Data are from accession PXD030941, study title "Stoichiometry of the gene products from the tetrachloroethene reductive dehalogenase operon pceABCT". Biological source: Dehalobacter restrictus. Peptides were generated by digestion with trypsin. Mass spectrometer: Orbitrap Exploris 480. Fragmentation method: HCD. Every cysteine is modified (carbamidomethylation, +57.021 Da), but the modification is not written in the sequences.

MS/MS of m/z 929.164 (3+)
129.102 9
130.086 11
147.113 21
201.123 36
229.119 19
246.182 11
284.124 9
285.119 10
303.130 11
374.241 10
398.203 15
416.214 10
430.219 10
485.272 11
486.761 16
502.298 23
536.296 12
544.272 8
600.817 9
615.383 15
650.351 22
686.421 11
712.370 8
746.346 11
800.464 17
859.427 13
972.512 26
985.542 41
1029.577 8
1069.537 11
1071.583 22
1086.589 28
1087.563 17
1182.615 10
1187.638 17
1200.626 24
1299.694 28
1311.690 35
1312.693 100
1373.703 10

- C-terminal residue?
  Residue: lysine (K).

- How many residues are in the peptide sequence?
  Residue count: 26.

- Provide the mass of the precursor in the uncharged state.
  2784.470 Da, where the mass equals 3 times (m/z − 1.00728).

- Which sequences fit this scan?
  * EVPDAPHEVLLVLDATTGQNAIQQVK: 99%

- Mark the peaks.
  129.10 y1-H2O, 130.09 y1-NH3, 147.11 y1, 201.12 a2, 229.12 b2, 246.18 y2, 284.12 int PDA, 374.24 y3, 485.27 y4-NH3, 502.30 y4, 544.27 b10²⁺, 600.82 b11²⁺, 615.38 y5, 650.35 b12²⁺, 686.42 y6, 746.35 b7, 800.46 y7, 985.54 y9, 1069.54 b10-H2O, 1086.59 y10, 1182.62 b11-H2O, 1187.64 y11, 1200.63 b11, 1299.69 b12, 1373.70 y13

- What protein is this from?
  Signal recognition particle receptor FtsY (ftsY, A0A857DH81), residues 216 to 241.